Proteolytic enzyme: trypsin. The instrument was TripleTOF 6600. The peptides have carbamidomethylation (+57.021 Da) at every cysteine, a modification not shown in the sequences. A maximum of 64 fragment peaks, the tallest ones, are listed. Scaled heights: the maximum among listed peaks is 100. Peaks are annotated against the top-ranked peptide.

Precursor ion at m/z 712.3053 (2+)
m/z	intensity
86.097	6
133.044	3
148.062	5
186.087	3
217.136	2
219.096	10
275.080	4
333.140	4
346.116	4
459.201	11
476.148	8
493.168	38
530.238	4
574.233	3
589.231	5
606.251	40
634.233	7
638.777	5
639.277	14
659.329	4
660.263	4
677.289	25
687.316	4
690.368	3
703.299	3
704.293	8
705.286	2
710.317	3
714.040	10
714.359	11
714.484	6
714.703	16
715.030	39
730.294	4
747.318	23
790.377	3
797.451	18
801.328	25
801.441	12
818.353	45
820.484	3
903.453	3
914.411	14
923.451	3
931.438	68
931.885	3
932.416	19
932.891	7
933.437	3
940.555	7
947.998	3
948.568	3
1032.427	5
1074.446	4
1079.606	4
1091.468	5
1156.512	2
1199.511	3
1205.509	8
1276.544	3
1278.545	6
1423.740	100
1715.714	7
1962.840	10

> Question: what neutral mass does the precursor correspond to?
Evaluating 2 × (m/z − 1.00728) gives 1422.596 Da.

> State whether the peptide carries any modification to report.
No, nothing to report.

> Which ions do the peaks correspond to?
931.438 is b8, 818.353 is b7, 606.251 is y5, 493.168 is y4, 801.328 is b7-NH3, 677.289 is y6, 747.318 is b6, 914.411 is b8-NH3, 459.201 is int(NCLA), 219.096 is y2, 1205.509 is b10, 476.148 is y4-NH3, 634.233 is b5, 86.097 is L/I immonium, 148.062 is y1, 1091.468 is b9, 589.231 is y5-NH3, 275.080 is int(NC), 660.263 is y6-NH3, 333.140 is y3, 1074.446 is b9-NH3, 346.116 is int(CNA), 730.294 is b6-NH3, 790.377 is y7, 703.299 is prec-H2O 2+, 186.087 is int(NA), 1276.544 is b11, 133.044 is C(cam) immonium, 217.136 is a2

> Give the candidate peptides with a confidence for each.
* MLDNCLALCNAE, probability 0.99

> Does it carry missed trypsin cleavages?
It has none.

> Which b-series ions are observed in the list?
b5, b6, b7, b8, b9, b10 and b11.